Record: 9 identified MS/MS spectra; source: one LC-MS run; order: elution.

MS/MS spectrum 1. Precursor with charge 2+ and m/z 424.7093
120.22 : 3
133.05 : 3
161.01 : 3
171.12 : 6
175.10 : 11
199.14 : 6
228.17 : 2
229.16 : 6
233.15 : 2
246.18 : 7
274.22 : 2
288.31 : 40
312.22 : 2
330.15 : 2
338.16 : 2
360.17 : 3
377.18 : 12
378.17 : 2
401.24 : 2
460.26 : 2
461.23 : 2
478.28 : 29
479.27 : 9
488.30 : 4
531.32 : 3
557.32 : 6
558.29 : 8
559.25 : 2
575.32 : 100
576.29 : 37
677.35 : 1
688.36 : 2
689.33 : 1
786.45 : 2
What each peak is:
y1: 175.10
y3: 377.18
y4: 478.28
y5: 575.32
y5++: 288.31
y6: 688.36
b2: 161.01
y2-H2O: 228.17
y2-NH3: 229.16
y3-NH3: 360.17
y4-H2O: 460.26
y5-H2O: 557.32
y5-NH3: 558.29
a2: 133.05
y3 iso1: 378.17
y4 iso1: 479.27
y5-NH3 iso1: 559.25
y5 iso1: 576.29
y6 iso1: 689.33
Sequences that fit: {"GCIPTMAR": "90%"}
Organism: Homo sapiens

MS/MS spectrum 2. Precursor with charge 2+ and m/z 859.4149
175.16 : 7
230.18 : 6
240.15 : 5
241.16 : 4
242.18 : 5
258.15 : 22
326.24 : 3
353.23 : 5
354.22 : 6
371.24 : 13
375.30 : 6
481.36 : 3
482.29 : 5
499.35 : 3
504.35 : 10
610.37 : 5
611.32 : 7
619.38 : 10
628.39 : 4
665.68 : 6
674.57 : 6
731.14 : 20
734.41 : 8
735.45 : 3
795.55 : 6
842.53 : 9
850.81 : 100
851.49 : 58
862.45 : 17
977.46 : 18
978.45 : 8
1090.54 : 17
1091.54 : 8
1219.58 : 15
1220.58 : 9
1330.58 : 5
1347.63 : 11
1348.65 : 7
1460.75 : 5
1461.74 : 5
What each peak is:
y1: 175.16
y10: 1219.58
y11: 1347.63
y11++: 674.57
y12: 1460.75
y12++: 731.14
y13++: 795.55
b2: 258.15
b3: 371.24
b4: 499.35
y11-NH3: 1330.58
b2-H2O: 240.15
b3-H2O: 353.23
b3-NH3: 354.22
b4-H2O: 481.36
b4-NH3: 482.29
b5-NH3: 610.37
a2: 230.18
precursor-H2O++: 850.81
y10 iso1: 1220.58
y11 iso1: 1348.65
y12 iso1: 1461.74
Sequences that fit: {"KELQKSDYMEYAGR": "90%"}
Chemical formula: C74H116N20O25S
Explained intensity: 58%
Cleavages seen: 5 of 13
Organism: Homo sapiens
Stretches of unproven order: K5-G13

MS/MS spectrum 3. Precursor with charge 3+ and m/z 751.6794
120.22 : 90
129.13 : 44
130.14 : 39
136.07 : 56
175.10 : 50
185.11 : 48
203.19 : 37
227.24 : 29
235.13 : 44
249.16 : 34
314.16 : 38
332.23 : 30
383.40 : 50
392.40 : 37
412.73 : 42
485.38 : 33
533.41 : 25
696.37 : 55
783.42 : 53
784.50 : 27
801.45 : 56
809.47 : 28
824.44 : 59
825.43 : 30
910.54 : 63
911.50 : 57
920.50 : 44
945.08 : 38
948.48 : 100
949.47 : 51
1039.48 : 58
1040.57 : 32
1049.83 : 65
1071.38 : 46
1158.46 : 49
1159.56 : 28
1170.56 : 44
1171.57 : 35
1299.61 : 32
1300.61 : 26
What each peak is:
y2: 227.24
y4: 485.38
y7: 824.44
y7++: 412.73
y10: 1071.38
y11: 1158.46
b8: 801.45
b9: 948.48
b20++: 1049.83
b7-H2O: 696.37
b8-H2O: 783.42
a1: 129.13
Imm-F: 120.22
b8-H2O iso1: 784.50
y7 iso1: 825.43
y11 iso1: 1159.56
Sequences that fit: {"RALASNTSFFSGCSPIEEEAH": "90%"}

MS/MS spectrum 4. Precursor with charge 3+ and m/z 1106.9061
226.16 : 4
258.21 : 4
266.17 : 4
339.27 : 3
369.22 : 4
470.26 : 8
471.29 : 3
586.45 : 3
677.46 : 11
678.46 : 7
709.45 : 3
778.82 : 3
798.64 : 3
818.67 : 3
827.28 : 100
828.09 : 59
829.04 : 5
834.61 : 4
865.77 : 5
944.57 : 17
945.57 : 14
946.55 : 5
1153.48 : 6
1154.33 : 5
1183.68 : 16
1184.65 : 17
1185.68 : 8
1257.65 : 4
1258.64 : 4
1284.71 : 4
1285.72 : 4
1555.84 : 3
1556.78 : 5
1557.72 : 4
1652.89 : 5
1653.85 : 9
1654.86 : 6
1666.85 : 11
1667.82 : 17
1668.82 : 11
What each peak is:
y7: 677.46
y7++: 339.27
y10: 944.57
y13: 1183.68
y14: 1284.71
y17: 1555.84
y18: 1652.89
y18++: 827.28
b3: 226.16
b14: 1257.65
b17++: 798.64
b18: 1666.85
b14 iso1: 1258.64
Sequences that fit: {"GAPSPGVLGPHASEPQLAPPACTPAAPAVPGPPGPR": "90%"}
Organism: Homo sapiens

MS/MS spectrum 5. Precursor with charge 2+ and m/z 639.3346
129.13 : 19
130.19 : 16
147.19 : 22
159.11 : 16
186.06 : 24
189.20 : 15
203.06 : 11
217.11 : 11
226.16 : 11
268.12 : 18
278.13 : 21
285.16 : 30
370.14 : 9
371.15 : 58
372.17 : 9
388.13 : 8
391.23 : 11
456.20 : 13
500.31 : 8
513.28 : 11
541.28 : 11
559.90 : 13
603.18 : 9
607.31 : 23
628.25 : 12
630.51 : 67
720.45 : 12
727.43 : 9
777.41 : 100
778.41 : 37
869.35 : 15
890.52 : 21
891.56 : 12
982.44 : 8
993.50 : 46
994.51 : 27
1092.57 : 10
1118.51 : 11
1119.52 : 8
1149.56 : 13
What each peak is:
y1: 147.19
y2: 278.13
y3: 391.23
y5: 607.31
y6: 720.45
y7: 777.41
y8: 890.52
y9: 993.50
y10: 1092.57
y11: 1149.56
b2: 186.06
b3: 285.16
b4: 388.13
y1-H2O: 129.13
b3-NH3: 268.12
b4-H2O: 370.14
b4-NH3: 371.15
b6-NH3: 541.28
b9-H2O: 869.35
b10-H2O: 982.44
precursor-H2O++: 630.51
b4-NH3 iso1: 372.17
y7 iso1: 778.41
y8 iso1: 891.56
y9 iso1: 994.51
Sequences that fit: {"QGVCIGLSEIMK": "90%"}
Organism: Homo sapiens

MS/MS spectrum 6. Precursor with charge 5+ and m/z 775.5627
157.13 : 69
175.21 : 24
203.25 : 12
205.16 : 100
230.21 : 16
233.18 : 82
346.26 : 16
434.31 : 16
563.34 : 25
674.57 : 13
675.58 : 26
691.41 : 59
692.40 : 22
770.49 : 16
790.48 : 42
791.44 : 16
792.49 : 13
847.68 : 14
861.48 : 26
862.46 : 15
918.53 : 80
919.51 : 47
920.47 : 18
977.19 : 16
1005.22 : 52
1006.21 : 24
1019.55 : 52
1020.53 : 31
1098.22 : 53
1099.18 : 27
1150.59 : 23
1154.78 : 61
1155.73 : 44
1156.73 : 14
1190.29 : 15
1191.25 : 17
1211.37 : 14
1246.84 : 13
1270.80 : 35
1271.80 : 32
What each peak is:
y1: 175.21
y3: 434.31
y4: 563.34
y5: 691.41
y6: 790.48
y7: 861.48
y8: 918.53
y9: 1019.55
y10: 1150.59
y20++: 1005.22
b2: 233.18
b3: 346.26
b25++: 1270.80
b25+++: 847.68
b35+++: 1190.29
y1-H2O: 157.13
a2: 205.16
y5 iso1: 692.40
y6 iso1: 791.44
y7 iso1: 862.46
y8 iso1: 919.51
y9 iso1: 1020.53
Sequences that fit: {"TMIGEPMNFVHLTHIGSGEMGAGDGLAMTGAVQEQMR": "90%"}
Chemical formula: C162H261N47O53S5
Explained intensity: 67%
Cleavages seen: 14 of 36
Organism: Homo sapiens
Stretches of unproven order: T1-M2, G4-S17, G18-G25, L26-A27

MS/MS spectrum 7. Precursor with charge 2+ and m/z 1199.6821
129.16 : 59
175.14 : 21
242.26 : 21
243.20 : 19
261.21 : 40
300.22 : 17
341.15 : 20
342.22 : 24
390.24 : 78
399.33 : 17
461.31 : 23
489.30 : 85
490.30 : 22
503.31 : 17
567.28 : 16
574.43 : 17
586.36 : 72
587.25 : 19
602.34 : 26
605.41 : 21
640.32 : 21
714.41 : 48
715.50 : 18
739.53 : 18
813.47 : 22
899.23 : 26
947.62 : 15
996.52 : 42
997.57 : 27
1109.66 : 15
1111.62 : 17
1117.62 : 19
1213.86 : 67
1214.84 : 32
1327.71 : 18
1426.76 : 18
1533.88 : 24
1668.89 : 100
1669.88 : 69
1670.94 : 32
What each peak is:
y1: 175.14
y8: 996.52
y9: 1109.66
y14: 1668.89
y15++: 899.23
b2: 261.21
b3: 390.24
b4: 489.30
b5: 602.34
y5-NH3: 640.32
a4: 461.31
a5: 574.43
b4 iso1: 490.30
y8 iso1: 997.57
y14 iso1: 1669.88
Sequences that fit: {"FLEVIKPFCVILPEIQKPER": "90%"}
Organism: Homo sapiens

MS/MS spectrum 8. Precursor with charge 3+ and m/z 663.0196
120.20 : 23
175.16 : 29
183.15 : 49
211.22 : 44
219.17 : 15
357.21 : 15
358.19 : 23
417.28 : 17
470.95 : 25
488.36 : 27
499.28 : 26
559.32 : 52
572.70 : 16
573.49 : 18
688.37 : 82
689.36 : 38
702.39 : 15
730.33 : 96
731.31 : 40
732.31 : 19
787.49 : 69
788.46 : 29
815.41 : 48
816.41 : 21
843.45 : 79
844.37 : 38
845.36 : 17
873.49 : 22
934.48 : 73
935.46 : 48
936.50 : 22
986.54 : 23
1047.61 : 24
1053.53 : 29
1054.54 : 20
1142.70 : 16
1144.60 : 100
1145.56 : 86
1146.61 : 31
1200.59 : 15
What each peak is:
y1: 175.16
y3: 417.28
y4: 488.36
y5: 559.32
y6: 688.37
y7: 787.49
y8: 934.48
y9: 1047.61
y10: 1144.60
y10++: 572.70
b5: 499.28
b7: 730.33
b8: 843.45
b9++: 470.95
b10: 1053.53
b11: 1200.59
a7: 702.39
a8: 815.41
Imm-F: 120.20
y6 iso1: 689.36
b7 iso1: 731.31
y7 iso1: 788.46
b8 iso1: 844.37
y8 iso1: 935.46
b10 iso1: 1054.54
y10 iso1: 1145.56
Sequences that fit: {"GRGIDQCIPLFVEAALER": "90%"}
Organism: Homo sapiens

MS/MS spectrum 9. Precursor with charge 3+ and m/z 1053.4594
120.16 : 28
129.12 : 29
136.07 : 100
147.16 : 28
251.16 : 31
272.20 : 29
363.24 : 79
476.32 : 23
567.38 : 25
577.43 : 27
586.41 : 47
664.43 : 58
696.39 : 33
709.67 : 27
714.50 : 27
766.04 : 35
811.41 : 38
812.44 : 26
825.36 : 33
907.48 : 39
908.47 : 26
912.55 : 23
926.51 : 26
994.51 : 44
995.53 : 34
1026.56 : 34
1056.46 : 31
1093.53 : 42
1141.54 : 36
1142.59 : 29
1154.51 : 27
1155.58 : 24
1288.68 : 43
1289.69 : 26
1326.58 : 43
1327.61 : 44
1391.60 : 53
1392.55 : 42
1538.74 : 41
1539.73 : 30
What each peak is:
y1: 147.16
y3: 363.24
y4: 476.32
y5: 577.43
y6: 664.43
y7: 811.41
y8: 912.55
y9: 1026.56
y10: 1141.54
y11: 1288.68
y12: 1391.60
y13: 1538.74
b7: 696.39
b8: 825.36
b9: 926.51
b11: 1154.51
b13: 1326.58
y1-H2O: 129.12
Imm-F: 120.16
Imm-Y: 136.07
y10 iso1: 1142.59
b11 iso1: 1155.58
y11 iso1: 1289.69
b13 iso1: 1327.61
y12 iso1: 1392.55
y13 iso1: 1539.73
Sequences that fit: {"SDGVHTVETEVGDYMFCFDNTFSTISEK": "90%"}
Organism: Homo sapiens

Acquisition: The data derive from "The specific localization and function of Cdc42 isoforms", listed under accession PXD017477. The sample comes from Homo sapiens. The study asks whether the two splice isoforms of CDC42, the ubiquitous (CDC42u) and the brain isoform (CDC42b), bind different partners. GFP-tagged constitutively active forms of each isoform, and a GFP-only control, were expressed in HEK cells and pulled down with GFP-Trap beads. Co-precipitated proteins were identified by LC-MS/MS with 4 replicates per condition. The sample: strain: HEK; material: cell lysate; extract: GFP-Trap immunoprecipitation, on-bead trypsin/LysC digest; time: 2 days after transfection. Digested with trypsin. MS2 spectra: HCD, acquired on Orbitrap Fusion. Low-resolution MS/MS; allow 0.5 m/z on fragment masses.